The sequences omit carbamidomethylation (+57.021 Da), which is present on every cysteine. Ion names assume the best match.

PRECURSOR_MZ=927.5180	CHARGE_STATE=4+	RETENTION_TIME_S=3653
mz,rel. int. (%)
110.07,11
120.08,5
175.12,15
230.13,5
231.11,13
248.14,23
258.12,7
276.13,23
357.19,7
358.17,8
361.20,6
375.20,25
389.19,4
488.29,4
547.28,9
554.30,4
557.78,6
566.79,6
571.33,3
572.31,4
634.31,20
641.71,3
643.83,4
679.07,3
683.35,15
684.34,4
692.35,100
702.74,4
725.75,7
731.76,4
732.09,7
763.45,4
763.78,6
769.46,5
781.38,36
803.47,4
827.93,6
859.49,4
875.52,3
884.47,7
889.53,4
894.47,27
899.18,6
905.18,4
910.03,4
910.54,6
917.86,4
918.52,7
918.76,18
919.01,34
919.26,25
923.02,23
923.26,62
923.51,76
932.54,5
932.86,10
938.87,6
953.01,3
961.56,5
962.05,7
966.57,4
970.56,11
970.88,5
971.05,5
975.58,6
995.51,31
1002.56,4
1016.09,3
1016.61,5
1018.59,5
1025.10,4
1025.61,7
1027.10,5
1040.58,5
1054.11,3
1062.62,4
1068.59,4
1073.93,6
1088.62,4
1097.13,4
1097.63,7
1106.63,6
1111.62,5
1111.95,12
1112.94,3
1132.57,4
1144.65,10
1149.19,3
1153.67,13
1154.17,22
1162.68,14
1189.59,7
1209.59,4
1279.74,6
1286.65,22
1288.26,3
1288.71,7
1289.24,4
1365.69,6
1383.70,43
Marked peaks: 110.07 [imm. H], 120.08 [imm. F], 175.12 [y1], 248.14 [a2], 258.12 [b2-H2O], 276.13 [b2], 357.19 [b3-H2O], 358.17 [b3-NH3], 375.20 [b3], 389.19 [int PPGH], 488.29 [b4], 547.28 [y5], 557.78 [y10-H2O++], 566.79 [y10++], 571.33 [b5-H2O], 572.31 [b5-NH3], 634.31 [y6], 643.83 [y12++], 683.35 [y13-H2O++], 692.35 [y13++], 781.38 [y7], 827.93 [y16++], 884.47 [y17++], 894.47 [y8], 923.02 [precursor-H2O++++], 923.26 [precursor-NH3++++], 923.51 [precursor-NH3++++ isotope], 961.56 [b16-H2O++], 962.05 [b16-NH3++], 970.56 [b16++], 995.51 [y9], 1002.56 [y27+++], 1018.59 [b17-NH3++], 1027.10 [b17++], 1054.11 [b18-NH3++], 1062.62 [b18++], 1073.93 [y29+++], 1097.13 [b19-H2O++], 1097.63 [b19-H2O++ isotope], 1111.62 [y30+++], 1111.95 [y30+++ isotope], 1132.57 [y10], 1144.65 [y31+++], 1153.67 [b20-H2O++], 1154.17 [b20-NH3++], 1162.68 [b20++], 1189.59 [y11], 1286.65 [y12], 1365.69 [y13-H2O], 1383.70 [y13]
ID: QFVLTLSELKRLFNLHLASLPPGHTLFSGISDR
How sure: 99%
Mods: none
Formula: C171H272N46O46
Calculated monoisotopic mass: 3706.0359 Da
Share of listed intensity explained: 72%
Cleavages seen: 17 of 32
Protein match: DNA-directed RNA polymerase III subunit RPC5 (POLR3E, Q9NVU0)
Position in protein: 573-605
Neutral mass: 3706.043 Da
Order taken from the database: Q1-F2, T5-L6, S7-H16, S19-L20, G29-D32

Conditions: Species: Homo sapiens. Enzyme: trypsin. Acquired with HCD fragmentation.